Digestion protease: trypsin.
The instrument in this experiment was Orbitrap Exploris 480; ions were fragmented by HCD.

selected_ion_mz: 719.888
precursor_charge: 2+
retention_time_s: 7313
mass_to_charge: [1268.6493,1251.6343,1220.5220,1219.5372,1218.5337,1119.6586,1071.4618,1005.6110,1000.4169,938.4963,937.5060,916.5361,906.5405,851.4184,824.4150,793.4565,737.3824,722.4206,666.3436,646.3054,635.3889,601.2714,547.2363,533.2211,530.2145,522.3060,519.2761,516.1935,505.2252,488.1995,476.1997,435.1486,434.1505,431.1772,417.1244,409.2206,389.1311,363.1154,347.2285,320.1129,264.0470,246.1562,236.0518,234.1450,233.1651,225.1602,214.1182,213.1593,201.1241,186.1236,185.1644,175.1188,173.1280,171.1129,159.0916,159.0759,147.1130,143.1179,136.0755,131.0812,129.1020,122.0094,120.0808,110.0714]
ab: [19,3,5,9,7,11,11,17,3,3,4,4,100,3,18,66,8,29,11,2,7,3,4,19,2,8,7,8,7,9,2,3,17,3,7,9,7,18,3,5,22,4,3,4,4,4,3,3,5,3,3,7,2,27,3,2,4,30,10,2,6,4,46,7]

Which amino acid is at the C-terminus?
Arginine [R].

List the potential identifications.
AVC[Methylthio]NVIASLIYAR
Match confidence: fairly high, 90%

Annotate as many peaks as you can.
mz,ion
906.5405,y8
793.4565,y7
143.1179,a2
722.4206,y6
171.1129,b2
264.0470,int C[Methylthio]N
1268.6493,y11
533.2211,b5
363.1154,int VC[Methylthio]N
434.1505,b4
1005.6110,y9
1119.6586,y10
136.0755,immonium Y
409.2206,y3
516.1935,b5-NH3
522.3060,y4
505.2252,a5
175.1188,y1
417.1244,b4-NH3
635.3889,y5
320.1129,b3
201.1241,int SL
246.1562,y2
236.0518,int C[Methylthio]N-CO
186.1236,int NV-CO
185.1644,int VI-CO
214.1182,int NV
1251.6343,y11-NH3
213.1593,int VI
476.1997,int C[Methylthio]NVI
159.0759,int AS
173.1280,int SL-CO
131.0812,int AS-CO
646.3054,b6

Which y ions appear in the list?
y1, y2, y3, y4, y5, y6, y7, y8, y9, y10 and y11.

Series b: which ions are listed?
b2, b3, b4, b5 and b6.